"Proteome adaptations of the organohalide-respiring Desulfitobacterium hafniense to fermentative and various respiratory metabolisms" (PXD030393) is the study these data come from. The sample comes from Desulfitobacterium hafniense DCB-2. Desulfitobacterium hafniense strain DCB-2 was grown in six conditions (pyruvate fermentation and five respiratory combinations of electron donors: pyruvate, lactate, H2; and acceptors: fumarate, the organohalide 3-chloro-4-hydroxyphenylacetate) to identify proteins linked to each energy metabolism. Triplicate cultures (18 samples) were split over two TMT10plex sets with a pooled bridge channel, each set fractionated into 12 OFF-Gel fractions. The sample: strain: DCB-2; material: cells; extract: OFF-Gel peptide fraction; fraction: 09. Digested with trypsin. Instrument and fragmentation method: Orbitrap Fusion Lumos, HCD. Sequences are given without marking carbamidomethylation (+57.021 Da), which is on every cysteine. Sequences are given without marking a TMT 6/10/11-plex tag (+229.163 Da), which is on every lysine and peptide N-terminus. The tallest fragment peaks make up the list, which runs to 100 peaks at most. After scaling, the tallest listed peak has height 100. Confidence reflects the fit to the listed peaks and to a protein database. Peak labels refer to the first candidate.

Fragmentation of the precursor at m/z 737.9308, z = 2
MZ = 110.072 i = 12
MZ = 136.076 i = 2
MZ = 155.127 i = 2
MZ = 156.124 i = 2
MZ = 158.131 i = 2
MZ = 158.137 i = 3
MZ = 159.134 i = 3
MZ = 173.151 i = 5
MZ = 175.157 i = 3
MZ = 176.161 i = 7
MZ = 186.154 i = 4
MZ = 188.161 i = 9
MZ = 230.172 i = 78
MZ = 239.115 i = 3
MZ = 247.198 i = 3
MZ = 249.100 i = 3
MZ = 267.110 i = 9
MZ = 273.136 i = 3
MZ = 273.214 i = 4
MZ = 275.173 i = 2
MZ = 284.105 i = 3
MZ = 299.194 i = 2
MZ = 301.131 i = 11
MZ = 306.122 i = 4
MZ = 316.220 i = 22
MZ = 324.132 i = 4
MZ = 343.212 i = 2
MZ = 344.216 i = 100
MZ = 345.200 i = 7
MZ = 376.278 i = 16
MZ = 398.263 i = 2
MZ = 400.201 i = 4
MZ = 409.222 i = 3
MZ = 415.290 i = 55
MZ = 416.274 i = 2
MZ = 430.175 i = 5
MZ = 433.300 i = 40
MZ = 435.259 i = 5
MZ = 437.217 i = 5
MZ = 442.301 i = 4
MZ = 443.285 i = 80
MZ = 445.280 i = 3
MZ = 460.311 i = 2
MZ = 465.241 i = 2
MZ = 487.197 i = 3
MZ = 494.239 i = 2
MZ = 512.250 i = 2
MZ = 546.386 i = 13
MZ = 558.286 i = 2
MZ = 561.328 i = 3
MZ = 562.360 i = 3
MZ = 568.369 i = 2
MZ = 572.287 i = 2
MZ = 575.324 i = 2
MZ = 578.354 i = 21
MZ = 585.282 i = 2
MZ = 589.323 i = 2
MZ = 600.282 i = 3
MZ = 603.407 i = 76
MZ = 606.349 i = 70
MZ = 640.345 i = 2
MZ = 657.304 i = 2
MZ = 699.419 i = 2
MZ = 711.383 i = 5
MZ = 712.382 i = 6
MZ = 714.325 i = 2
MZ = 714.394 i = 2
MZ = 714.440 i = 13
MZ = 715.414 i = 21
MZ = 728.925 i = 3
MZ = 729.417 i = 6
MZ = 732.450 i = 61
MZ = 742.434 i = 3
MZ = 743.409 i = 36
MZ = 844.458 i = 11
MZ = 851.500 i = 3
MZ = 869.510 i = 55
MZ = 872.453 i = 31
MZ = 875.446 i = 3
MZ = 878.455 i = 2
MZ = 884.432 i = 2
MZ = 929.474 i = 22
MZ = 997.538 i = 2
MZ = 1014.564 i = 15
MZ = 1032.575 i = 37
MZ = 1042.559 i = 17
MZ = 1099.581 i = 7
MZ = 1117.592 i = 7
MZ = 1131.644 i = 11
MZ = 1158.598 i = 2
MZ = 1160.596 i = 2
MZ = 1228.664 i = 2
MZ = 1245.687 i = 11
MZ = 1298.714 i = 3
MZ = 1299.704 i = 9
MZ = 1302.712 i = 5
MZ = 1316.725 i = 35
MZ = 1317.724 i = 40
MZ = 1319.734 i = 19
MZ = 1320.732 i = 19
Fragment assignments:
- y1 +K, 376.278
- y2 +G, 433.300
- y3 +L, 546.386
- y4 +G, 603.407
- y5 +E, 732.450
- y6 +H, 869.510
- y6²⁺, 435.259
- y7 +Y, 1032.575
- y8 +V, 1131.644
- b1 +N, 344.216
- b2 +V, 443.285
- b3 +Y, 606.349
- b4 +H, 743.409
- b5 +E, 872.453
- b6 +G, 929.474
- b6²⁺, 465.241
- b7 +L, 1042.559
- b8 +G, 1099.581
- y2-NH3, 416.274
- y5-H2O, 714.440
- y6-H2O, 851.500
- y7-H2O, 1014.564
- b3-NH3, 589.323
- a1, 316.220
- a2, 415.290
- a3, 578.354
- a4, 715.414
- a5, 844.458
- p-H2O²⁺, 728.925
- p-NH3²⁺, 729.417
- internal HE-CO, 239.115
- internal HE-H2O, 249.100
- internal HE, 267.110
- internal YH-CO, 273.136
- internal YH, 301.131
- internal HEG-H2O, 306.122
- internal HEG, 324.132
- internal VYH, 400.201
- internal YHE, 430.175
- internal HEGL, 437.217
- internal YHEG, 487.197
- imm(H), 110.072
- imm(Y), 136.076
- intact tag, 230.172
Leading candidate: NVYHEGLGK - almost certain, 99%
Mods: only the fixed ones
Elemental formula: C61[13C]8H109N15[15N]2O18
Explained intensity: 78%
Bonds covered: 8 of 8
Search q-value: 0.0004
Protein match: Alanine--glyoxylate transaminase (Dhaf_4850, B8G0A9)
Position in protein: 382-390
Precursor neutral mass: 1473.847 Da
Order taken from the database: none